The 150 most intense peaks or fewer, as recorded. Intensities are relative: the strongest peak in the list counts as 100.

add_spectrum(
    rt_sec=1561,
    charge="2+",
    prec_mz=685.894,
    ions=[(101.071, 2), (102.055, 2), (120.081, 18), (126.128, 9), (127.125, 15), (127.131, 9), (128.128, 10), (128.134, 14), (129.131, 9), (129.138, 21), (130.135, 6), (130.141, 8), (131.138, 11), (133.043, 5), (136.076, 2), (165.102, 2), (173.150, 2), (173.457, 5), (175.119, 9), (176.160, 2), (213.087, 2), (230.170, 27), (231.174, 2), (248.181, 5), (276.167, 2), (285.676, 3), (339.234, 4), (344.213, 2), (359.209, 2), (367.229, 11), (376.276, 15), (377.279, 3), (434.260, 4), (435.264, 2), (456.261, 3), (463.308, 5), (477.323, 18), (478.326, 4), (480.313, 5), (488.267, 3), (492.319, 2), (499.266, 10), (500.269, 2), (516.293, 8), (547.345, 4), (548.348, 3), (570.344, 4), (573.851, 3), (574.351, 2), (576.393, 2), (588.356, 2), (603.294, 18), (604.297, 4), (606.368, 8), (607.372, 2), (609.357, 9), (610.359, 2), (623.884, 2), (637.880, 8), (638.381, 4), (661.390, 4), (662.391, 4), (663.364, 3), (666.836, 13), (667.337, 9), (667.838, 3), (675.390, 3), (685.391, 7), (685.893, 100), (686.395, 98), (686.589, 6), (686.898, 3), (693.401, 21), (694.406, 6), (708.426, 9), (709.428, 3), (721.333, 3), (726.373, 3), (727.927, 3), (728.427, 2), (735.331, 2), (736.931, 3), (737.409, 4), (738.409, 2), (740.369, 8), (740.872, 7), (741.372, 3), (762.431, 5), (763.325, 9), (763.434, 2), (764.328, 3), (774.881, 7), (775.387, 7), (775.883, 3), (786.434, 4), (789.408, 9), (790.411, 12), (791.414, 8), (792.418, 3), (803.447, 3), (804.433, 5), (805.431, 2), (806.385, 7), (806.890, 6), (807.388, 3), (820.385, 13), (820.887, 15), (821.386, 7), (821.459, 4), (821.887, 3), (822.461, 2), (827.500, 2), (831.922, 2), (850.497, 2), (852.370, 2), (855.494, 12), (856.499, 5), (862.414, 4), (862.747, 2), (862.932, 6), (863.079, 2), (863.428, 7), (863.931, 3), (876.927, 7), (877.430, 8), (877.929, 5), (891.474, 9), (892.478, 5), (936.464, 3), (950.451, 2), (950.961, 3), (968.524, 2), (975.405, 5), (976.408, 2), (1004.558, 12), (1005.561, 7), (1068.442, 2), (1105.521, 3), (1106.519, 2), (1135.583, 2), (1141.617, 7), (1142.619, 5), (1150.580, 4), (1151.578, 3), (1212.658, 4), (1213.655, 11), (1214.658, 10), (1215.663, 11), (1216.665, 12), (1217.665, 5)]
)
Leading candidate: [TMT6plex]-HIEVFPPFR
ID confidence: very high
Calculated monoisotopic mass: 1369.7709 Da; Intensity explained: 47%; Cleavages seen: 6 of 8; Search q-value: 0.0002
Peak identities: Imm-E = 102.055; Imm-F = 120.081; tag reporter = 126.128; tag reporter = 127.125; tag reporter = 127.131; tag reporter = 128.128; tag reporter = 128.134; tag reporter = 129.131; tag reporter = 129.138; tag reporter = 130.135; tag reporter = 130.141; tag reporter = 131.138; y1 = 175.119; intact tag = 230.170; intact tag M+1 = 231.174; a1 = 339.234; b1 = 367.229; b2 = 480.313; y4-17 = 499.266; y4-17 M+1 = 500.269; y4 = 516.293; b3 = 609.357; b3 M+1 = 610.359; y5 = 663.364; p^2+ = 685.893; p^2+ M+1 = 686.395; p^2+ M+2 = 686.898; b4 = 708.426; b4 M+1 = 709.428; y6 = 762.431; y6 M+1 = 763.434; a5 = 827.500; b5 = 855.494; b5 M+1 = 856.499; y7 = 891.474; y7 M+1 = 892.478; y8 = 1004.558; y8 M+1 = 1005.561

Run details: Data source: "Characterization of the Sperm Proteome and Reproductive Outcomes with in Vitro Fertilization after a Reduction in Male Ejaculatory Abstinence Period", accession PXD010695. Source species: Homo sapiens. The peptides result from digestion with trypsin. Fragment spectra were generated by HCD and measured on Orbitrap Fusion.